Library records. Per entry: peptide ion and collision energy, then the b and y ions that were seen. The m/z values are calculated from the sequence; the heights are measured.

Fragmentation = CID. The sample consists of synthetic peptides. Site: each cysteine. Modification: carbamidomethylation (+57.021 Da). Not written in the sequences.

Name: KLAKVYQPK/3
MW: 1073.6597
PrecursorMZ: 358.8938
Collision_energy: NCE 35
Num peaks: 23
122.59 1 y2++
147.11 7 y1+
157.12 1 b3++
221.16 1 b4++
242.19 1 b2+
244.17 11 y2+
268.15 3 y4++
270.70 3 b5++
313.22 3 b3+
317.68 21 y5++
352.23 1 b6++
372.22 5 y3+
381.73 10 y6++
417.25 27 y7++
441.32 10 b4+
473.79 100 y8++
535.29 17 y4+
540.39 1 b5+
634.36 9 y5+
703.45 2 b6+
762.45 1 y6+
831.51 1 b7+
833.49 1 y7+

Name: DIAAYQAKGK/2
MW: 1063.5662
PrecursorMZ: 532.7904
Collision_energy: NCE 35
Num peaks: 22
204.13 7 y2+
229.12 28 b2+
266.17 1 y5++
300.16 28 b3+
332.23 4 y3+
347.70 6 y6++
371.19 15 b4+
383.22 6 y7++
403.27 12 y4+
418.73 100 y8++
431.23 1 b8++
459.74 1 b9++
475.28 34 y9++
534.26 1 b5+
662.31 3 b6+
694.39 53 y6+
733.35 8 b7+
765.43 49 y7+
836.46 80 y8+
861.45 2 b8+
918.47 4 b9+
949.55 1 y9+

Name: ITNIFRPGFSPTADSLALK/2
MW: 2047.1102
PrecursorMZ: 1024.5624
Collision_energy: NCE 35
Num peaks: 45
329.18 2 b3+
331.23 3 y3+
442.27 3 b4+
444.32 3 y4+
458.26 4 y9++
531.35 38 y5+
567.31 1 b10++
575.31 2 y11++
589.33 2 b5+
603.82 1 y12++
646.38 7 y6+
666.36 2 b12++
701.88 5 b13++
717.41 7 y7+
730.40 7 y14++
745.44 49 b6+
759.39 5 b14++
802.91 13 b15++
803.93 5 y15++
818.46 2 y8+
842.49 5 b7+
859.45 16 b16++
860.48 13 y16++
894.97 47 b17++
899.51 4 b8+
915.51 18 y9+
917.50 14 y17++
951.51 26 b18++
968.02 13 y18++
1002.55 60 y10+
1046.58 18 b9+
1133.61 21 b10+
1149.61 5 y11+
1230.66 3 b11+
1303.69 46 y13+
1331.71 13 b12+
1402.75 16 b13+
1459.79 7 y14+
1517.77 100 b14+
1604.81 10 b15+
1606.86 9 y15+
1717.89 20 b16+
1788.93 34 b17+
1833.99 2 y17+
1902.01 20 b18+

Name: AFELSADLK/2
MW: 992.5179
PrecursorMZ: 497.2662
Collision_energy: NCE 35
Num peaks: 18
147.11 1 y1+
219.11 38 b2+
260.20 9 y2+
267.15 1 y5++
348.16 20 b3+
375.22 5 y3+
388.21 4 y7++
446.26 13 y4+
461.24 24 b4+
461.75 24 y8++
533.29 42 y5+
548.27 7 b5+
619.31 3 b6+
646.38 52 y6+
734.34 8 b7+
775.42 100 y7+
847.42 3 b8+
922.49 1 y8+

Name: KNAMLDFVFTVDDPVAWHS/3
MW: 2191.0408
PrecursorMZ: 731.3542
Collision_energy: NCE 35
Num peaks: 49
215.10 1 y3++
223.12 1 b4++
243.11 10 y2+
243.15 10 b2+
300.15 1 y5++
314.18 2 b3+
337.17 1 b6++
348.68 9 y6++
406.19 2 y7++
429.19 15 y3+
445.22 4 b4+
460.24 4 b8++
500.23 19 y4+
513.24 6 y9++
533.77 7 b9++
558.31 9 b5+
563.76 12 y10++
584.30 24 b10++
599.29 7 y5+
633.83 19 b11++
637.30 17 y11++
673.33 10 b6+
691.34 44 b12++
696.35 64 y6+
748.86 25 b13++
760.36 4 y13++
797.38 6 b14++
811.37 33 y7+
817.88 3 y14++
820.40 9 b7+
846.92 26 b15++
874.42 7 y15++
882.44 28 b16++
919.47 29 b8+
926.40 100 y8+
975.46 62 y17++
975.48 62 b17++
1025.47 17 y9+
1032.48 4 y18++
1044.01 10 b18++
1066.54 13 b9+
1126.52 9 y10+
1167.59 6 b10+
1266.66 1 b11+
1273.58 3 y11+
1372.65 1 y12+
1381.68 1 b12+
1496.71 2 b13+
1519.72 1 y13+